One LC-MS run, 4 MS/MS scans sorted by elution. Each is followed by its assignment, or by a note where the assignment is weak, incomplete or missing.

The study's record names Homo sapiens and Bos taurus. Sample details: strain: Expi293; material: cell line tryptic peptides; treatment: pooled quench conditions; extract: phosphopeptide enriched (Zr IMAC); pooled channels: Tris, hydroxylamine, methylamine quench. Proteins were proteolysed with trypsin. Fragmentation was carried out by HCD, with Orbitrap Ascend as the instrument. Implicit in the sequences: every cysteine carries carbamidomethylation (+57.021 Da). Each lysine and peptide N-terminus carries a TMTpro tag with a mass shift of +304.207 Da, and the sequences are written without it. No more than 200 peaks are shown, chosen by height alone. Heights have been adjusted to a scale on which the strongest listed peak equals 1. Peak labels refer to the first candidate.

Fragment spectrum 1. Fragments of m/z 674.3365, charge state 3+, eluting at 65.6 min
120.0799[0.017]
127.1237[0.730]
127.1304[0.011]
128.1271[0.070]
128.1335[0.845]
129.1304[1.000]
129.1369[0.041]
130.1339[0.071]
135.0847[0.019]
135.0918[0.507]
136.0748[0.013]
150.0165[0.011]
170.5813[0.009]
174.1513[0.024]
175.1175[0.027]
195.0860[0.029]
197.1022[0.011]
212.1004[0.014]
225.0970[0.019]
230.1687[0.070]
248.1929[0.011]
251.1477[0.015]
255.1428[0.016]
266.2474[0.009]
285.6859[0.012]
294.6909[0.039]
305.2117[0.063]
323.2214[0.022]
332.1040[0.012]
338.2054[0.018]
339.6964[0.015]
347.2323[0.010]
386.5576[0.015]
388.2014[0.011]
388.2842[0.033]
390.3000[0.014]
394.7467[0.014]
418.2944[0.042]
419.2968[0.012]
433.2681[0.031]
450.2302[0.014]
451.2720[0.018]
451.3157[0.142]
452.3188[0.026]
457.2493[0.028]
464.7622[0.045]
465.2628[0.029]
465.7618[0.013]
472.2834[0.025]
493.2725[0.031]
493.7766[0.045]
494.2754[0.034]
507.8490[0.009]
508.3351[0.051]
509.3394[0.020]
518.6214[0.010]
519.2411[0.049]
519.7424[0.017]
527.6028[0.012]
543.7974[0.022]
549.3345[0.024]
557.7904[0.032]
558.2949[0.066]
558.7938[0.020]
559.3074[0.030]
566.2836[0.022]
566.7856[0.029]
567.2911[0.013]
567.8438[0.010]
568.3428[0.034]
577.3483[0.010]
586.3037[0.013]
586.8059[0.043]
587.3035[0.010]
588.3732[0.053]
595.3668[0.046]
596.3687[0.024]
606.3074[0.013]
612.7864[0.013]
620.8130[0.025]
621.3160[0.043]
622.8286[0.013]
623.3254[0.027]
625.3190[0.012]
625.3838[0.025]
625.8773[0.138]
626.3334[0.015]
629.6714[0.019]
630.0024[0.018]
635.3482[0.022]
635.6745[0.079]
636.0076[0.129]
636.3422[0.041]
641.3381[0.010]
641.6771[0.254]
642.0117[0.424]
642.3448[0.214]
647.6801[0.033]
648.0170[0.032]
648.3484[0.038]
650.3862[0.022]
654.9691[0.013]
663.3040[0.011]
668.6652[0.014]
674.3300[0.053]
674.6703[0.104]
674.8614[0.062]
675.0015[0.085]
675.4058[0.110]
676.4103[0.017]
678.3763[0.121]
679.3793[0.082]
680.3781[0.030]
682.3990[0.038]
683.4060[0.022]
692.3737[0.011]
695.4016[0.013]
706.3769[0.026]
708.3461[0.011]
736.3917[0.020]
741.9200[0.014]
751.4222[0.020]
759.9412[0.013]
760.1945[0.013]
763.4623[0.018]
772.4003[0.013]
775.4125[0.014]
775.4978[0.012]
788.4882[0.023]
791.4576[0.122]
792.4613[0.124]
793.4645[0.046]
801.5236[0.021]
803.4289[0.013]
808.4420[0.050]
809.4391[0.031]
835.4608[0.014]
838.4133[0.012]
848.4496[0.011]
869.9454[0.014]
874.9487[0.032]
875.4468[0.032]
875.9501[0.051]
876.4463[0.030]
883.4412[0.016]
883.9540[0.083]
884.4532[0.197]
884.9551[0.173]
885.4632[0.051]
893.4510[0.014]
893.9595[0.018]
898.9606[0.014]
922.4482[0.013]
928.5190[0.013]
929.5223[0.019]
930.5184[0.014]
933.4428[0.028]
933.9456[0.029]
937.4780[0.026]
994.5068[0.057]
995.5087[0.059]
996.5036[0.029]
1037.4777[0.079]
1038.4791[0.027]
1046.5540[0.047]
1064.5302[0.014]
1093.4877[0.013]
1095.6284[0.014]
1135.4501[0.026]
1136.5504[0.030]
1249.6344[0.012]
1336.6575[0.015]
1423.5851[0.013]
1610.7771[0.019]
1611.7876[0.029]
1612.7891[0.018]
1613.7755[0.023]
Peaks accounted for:
y1 +K	451.3157
y2 +G	508.3351
y3 +S	595.3668
y4 +S	682.3990
b1 +L	418.2944
b2 +M	549.3345
b3 +E	678.3763
b4 +L	791.4576
b5 +H	928.5190
b5^2	464.7622
b6^2 +G	493.2725
b7^2 +E	557.7904
b8^2 +G	586.3037
y5-98	751.4222
y6-98	808.4420
y7-98	937.4780
y8-98	994.5068
y9-98^2	566.2836
y10-98^2	622.8286
y10-17^2	663.3040
b9-98^2	620.8130
a1	390.3000
a3	650.3862
a4	763.4623
precursor-98^3	641.3381
tag ion	305.2117
reporter ion	127.1237
reporter ion	127.1304
reporter ion	128.1271
reporter ion	128.1335
reporter ion	129.1304
reporter ion	129.1369
reporter ion	130.1339
b1 isotope	419.2968
y1 isotope	452.3188
b5^2 isotope	465.2628
b5^2 2nd isotope	465.7618
b6^2 isotope	493.7766
b6^2 2nd isotope	494.2754
y2 isotope	509.3394
b7^2 isotope	558.2949
b7^2 2nd isotope	558.7938
y9-98^2 isotope	566.7856
y9-98^2 2nd isotope	567.2911
b8^2 isotope	586.8059
b8^2 2nd isotope	587.3035
y3 isotope	596.3687
b9-98^2 isotope	621.3160
y10-98^2 isotope	623.3254
precursor-98^3 isotope	641.6771
precursor-98^3 2nd isotope	642.0117
precursor-98^3 3rd isotope	642.3448
b3 isotope	679.3793
b3 2nd isotope	680.3781
y4 isotope	683.4060
b4 isotope	792.4613
b4 2nd isotope	793.4645
y6-98 isotope	809.4391
b5 isotope	929.5223
b5 2nd isotope	930.5184
y8-98 isotope	995.5087
y8-98 2nd isotope	996.5036
Top candidate: LMELHGEGS(+79.97)SSGK isolated at M+1
Estimated confidence: firm

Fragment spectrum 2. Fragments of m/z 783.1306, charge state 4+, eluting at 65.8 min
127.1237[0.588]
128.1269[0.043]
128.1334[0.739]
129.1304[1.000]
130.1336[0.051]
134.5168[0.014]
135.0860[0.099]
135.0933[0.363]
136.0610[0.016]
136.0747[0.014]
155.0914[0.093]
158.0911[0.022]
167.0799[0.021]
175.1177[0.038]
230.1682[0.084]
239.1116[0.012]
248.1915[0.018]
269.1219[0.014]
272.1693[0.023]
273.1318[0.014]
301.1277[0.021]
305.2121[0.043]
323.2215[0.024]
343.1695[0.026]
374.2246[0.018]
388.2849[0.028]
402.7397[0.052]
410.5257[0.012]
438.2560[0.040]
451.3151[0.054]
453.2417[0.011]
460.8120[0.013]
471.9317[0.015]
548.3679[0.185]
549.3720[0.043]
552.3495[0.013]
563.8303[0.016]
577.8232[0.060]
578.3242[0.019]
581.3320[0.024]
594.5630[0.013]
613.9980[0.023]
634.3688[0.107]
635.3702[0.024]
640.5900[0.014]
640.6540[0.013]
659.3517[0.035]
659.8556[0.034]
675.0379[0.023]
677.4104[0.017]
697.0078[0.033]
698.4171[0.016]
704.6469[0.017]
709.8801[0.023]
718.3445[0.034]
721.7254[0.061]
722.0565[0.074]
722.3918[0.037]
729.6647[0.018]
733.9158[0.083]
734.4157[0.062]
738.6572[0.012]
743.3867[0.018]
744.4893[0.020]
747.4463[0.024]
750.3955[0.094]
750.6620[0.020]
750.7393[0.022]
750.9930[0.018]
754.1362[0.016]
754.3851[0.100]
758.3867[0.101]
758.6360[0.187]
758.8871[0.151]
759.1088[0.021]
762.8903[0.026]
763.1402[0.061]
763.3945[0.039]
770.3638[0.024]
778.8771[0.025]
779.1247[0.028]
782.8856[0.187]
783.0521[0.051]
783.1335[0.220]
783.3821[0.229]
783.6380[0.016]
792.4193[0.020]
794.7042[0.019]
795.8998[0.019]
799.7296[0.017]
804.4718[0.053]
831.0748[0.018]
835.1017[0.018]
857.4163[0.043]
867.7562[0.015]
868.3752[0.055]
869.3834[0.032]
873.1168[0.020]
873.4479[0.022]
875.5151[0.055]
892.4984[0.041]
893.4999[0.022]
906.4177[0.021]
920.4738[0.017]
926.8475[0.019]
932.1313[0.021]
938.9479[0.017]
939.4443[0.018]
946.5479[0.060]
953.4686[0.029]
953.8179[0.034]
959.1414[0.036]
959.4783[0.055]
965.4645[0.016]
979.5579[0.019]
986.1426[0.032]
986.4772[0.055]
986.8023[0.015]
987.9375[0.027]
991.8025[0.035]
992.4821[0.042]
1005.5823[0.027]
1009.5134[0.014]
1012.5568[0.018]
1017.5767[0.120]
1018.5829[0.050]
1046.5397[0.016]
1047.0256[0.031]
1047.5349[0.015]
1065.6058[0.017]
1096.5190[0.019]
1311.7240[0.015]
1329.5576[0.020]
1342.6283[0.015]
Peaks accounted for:
y11^2	770.3638
b3 +TID	634.3688
b4 +L	747.4463
b5 +G	804.4718
b6 +A	875.5151
b7 +A	946.5479
b8 +A	1017.5767
b9^2 +H	577.8232
b10^2 +Y	659.3517
b11^2 +T	709.8801
b13^2 +GD	795.8998
b14^3 +K	675.0379
y2-98	239.1116
precursor-98^4	758.6360
precursor-17^4	778.8771
precursor^4	783.1335
Y immonium	136.0747
tag ion	305.2121
reporter ion	127.1237
reporter ion	128.1269
reporter ion	128.1334
reporter ion	129.1304
reporter ion	130.1336
b9^2 isotope	578.3242
b3 isotope	635.3702
b10^2 isotope	659.8556
precursor-98^4 isotope	758.8871
precursor-17^4 isotope	779.1247
precursor^4 isotope	783.3821
precursor^4 2nd isotope	783.6380
b8 isotope	1018.5829
Top candidate: TIDLGAAAHYTGDKASPDQNAST(+79.97)H
Estimated confidence: speculative
Close rivals: TIDLGAAAHYTGDKASPDQNAS(+79.97)TH (speculative); TIDLGAAAHYTGDKAS(+79.97)PDQNASTH (speculative)
Same sequence; the site is what is uncertain.

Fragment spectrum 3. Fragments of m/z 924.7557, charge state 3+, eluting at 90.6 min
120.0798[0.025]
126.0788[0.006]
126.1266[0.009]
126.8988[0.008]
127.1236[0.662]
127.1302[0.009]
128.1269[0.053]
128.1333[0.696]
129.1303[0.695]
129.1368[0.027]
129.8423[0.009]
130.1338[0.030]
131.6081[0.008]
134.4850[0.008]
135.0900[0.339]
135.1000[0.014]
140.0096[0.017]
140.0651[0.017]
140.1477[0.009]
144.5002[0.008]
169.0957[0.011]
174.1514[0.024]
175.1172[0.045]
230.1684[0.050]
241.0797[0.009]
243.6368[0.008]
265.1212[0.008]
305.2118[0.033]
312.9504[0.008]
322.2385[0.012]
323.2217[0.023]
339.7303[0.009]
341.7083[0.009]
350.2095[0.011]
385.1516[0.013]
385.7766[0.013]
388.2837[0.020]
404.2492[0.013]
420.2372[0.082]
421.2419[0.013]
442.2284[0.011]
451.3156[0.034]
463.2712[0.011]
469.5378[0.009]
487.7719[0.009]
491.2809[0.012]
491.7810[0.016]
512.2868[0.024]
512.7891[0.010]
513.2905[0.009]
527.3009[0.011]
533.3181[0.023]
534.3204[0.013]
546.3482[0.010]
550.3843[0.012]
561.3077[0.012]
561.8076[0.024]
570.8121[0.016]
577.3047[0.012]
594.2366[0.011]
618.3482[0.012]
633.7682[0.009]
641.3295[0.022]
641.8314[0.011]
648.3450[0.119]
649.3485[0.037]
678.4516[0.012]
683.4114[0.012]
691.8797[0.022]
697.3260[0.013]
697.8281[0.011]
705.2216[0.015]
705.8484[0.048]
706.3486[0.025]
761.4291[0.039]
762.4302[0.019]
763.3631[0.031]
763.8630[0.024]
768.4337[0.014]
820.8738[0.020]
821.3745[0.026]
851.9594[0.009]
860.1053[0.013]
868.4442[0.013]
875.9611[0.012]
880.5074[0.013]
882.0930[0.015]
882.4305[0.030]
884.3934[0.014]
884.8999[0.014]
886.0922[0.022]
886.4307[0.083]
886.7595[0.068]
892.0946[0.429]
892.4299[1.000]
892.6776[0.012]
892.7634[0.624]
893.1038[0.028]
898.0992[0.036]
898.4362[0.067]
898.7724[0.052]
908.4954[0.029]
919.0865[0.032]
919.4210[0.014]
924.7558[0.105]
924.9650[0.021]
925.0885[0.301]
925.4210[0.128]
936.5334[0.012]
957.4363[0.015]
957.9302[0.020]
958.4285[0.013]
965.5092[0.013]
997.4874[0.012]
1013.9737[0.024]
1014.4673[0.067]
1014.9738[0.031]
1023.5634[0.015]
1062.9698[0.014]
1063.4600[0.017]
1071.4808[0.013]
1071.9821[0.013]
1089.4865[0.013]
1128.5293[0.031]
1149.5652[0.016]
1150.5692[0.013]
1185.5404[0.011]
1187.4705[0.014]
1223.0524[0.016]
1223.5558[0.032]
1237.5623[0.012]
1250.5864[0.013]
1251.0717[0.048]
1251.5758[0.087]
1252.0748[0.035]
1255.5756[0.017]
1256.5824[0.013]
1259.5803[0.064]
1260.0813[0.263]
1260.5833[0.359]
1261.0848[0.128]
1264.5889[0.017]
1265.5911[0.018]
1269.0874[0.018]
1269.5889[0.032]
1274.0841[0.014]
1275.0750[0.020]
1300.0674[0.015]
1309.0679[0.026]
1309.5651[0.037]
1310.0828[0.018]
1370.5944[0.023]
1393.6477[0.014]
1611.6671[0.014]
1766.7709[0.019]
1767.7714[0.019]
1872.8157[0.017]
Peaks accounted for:
y1 +R	175.1172
y3 +AK	678.4516
y3^2	339.7303
y4^2 +E	404.2492
y5 +E	936.5334
y6 +S	1023.5634
y6^2	512.2868
y8^2 +EE	641.3295
y9^2 +E	705.8484
y10^2 +D	763.3631
y11^2 +D	820.8738
b1 +D	420.2372
b2 +I	533.3181
b3 +D	648.3450
b4 +L	761.4291
b5 +F	908.4954
b6 +G	965.5092
y13-98	1766.7709
y14-98^2	957.4363
y15-98^2	1013.9737
y16-98^2	1071.4808
b8-98	1149.5652
b9-98	1264.5889
b17-98^2	1250.5864
a5	880.5074
precursor-98^3	892.0946
precursor-17^3	919.0865
precursor^3	924.7558
F immonium	120.0798
tag ion	305.2118
reporter ion	126.1266
reporter ion	127.1236
reporter ion	127.1302
reporter ion	128.1269
reporter ion	128.1333
reporter ion	129.1303
reporter ion	129.1368
reporter ion	130.1338
b1 isotope	421.2419
y6^2 isotope	512.7891
y6^2 2nd isotope	513.2905
b2 isotope	534.3204
y8^2 isotope	641.8314
b3 isotope	649.3485
y9^2 isotope	706.3486
b4 isotope	762.4302
y10^2 isotope	763.8630
y11^2 isotope	821.3745
precursor-98^3 isotope	892.4299
precursor-98^3 2nd isotope	892.7634
precursor-98^3 3rd isotope	893.1038
precursor-17^3 isotope	919.4210
precursor^3 isotope	925.0885
precursor^3 2nd isotope	925.4210
y14-98^2 isotope	957.9302
y14-98^2 2nd isotope	958.4285
y16-98^2 isotope	1071.9821
b8-98 isotope	1150.5692
b9-98 isotope	1265.5911
y13-98 isotope	1767.7714
Top candidate: DIDLFGS(+79.97)DDEEESEEAKR
Estimated confidence: firm

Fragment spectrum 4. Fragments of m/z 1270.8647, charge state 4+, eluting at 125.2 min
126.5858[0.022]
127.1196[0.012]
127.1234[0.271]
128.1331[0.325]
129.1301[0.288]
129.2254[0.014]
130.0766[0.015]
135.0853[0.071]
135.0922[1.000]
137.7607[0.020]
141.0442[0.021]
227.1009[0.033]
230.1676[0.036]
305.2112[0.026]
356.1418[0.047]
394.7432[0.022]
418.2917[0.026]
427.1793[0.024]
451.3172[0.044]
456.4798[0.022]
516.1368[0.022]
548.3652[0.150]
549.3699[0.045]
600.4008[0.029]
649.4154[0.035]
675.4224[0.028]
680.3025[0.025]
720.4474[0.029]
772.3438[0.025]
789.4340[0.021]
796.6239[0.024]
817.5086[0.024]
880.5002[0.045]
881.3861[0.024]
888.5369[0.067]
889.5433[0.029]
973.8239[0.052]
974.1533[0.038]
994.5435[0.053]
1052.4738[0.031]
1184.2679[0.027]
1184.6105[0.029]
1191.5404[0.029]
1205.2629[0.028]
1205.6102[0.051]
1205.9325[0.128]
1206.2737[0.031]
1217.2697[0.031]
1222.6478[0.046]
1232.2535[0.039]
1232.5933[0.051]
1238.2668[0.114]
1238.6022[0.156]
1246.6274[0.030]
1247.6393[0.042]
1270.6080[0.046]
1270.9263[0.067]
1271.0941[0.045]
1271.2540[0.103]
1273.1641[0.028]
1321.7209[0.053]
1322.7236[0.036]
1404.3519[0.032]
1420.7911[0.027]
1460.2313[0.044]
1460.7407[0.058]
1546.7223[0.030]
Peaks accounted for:
y1 +K	451.3172
y2 +P	548.3652
y3 +T	649.4154
y4 +A	720.4474
y6 +PA	888.5369
y27^3	1191.5404
b1 +I	418.2917
b5	880.5002
b6 +N	994.5435
b8 +LD	1222.6478
b9 +V	1321.7209
b10 +V	1420.7911
b3-18	600.4008
precursor^4	1270.6080
internal-PEE	356.1418
internal-EEAP	427.1793
tag ion	305.2112
reporter ion	127.1196
reporter ion	127.1234
reporter ion	128.1331
reporter ion	129.1301
y2 isotope	549.3699
y6 isotope	889.5433
b9 isotope	1322.7236
Top candidate: ISIFDNLDVVSEDEEAPEEAPENGSNKENTET(+79.97)PAATPK isolated at M+1
Estimated confidence: speculative
Close rivals: ISIFDNLDVVS(+79.97)EDEEAPEEAPENGSNKENTETPAATPK isolated at M+1 (speculative); ISIFDNLDVVS(+79.97)EDEEAPEEAPEN(+0.98)GSNKENTETPAATPK (speculative); ISIFDNLDVVSEDEEAPEEAPENGS(+79.97)NKENTETPAATPK isolated at M+1 (speculative)